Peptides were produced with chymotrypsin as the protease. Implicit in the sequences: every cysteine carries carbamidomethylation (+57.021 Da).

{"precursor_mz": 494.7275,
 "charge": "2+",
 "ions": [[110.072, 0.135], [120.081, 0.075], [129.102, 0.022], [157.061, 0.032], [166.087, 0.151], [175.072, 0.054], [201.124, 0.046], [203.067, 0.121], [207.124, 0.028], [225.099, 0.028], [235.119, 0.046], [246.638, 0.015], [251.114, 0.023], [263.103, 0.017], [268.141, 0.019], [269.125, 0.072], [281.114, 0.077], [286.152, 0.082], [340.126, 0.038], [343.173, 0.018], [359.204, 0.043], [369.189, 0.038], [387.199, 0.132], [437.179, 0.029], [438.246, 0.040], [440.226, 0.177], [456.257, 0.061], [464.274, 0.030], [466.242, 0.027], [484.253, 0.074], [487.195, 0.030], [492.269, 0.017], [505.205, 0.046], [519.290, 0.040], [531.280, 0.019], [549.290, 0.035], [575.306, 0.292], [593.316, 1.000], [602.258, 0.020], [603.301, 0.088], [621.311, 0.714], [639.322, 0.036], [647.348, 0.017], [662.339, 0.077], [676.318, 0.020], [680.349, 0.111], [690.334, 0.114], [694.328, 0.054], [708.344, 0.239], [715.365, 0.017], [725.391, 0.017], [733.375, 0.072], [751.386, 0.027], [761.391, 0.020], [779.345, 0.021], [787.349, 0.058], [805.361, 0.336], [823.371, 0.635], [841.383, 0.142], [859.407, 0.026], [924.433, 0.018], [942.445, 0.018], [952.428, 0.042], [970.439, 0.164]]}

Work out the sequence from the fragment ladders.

The precursor at m/z 494.7275, charge 2+, has a neutral mass of 987.440 Da.

y series (read from the C-terminus; start 19.018, water plus a proton):
y1 166.087: +147.069 = F
y2 281.114: +115.027 = D
y4 505.205: +224.091 = possibly H + S
y5 602.258: +97.053 = P
y7 859.407: +257.149 = possibly E + K, or R + T
Between the last y ion and the whole peptide (MH+): 129.04 = E

b series, reading in from the N-terminus, initial value a proton (1.007):
b2 286.152: +285.145 = possibly E + R, or V + W
b3 387.199: +101.047 = T
b4 484.253: +97.054 = P
b5 621.311: +137.058 = H
b6 708.344: +87.033 = S
b7 823.371: +115.027 = D
MH+ - H2O - last b ion: 147.07 = F

Across the two ladders, b 286.152 to the complement of y 859.407: 156.10 = R

Answer: the peptide is ERTPHSDF, with calculated mass 987.441 Da.

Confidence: 99%
Interpreted peaks:
- immonium H, 110.07
- immonium F, 120.08
- y1, 166.09
- internal-SD-CO, 175.07
- internal-SD, 203.07
- internal-PH-CO, 207.12
- internal-HS, 225.10
- internal-PH, 235.12
- y2-H2O, 263.10
- b2-H2O, 268.14
- b2-NH3, 269.13
- y2, 281.11
- b2, 286.15
- internal-HSD, 340.13
- a3, 359.20
- b3-H2O, 369.19
- b3, 387.20
- internal-PHSD, 437.18
- a4, 456.26
- b4-H2O, 466.24
- b4, 484.25
- y4-H2O, 487.20
- internal-RTPH, 492.27
- y4, 505.21
- a5, 593.32
- y5, 602.26
- b5-H2O, 603.30
- b5, 621.31
- a6, 680.35
- b6-H2O, 690.33
- b6, 708.34
- b7-H2O, 805.36
- b7, 823.37
- y7, 859.41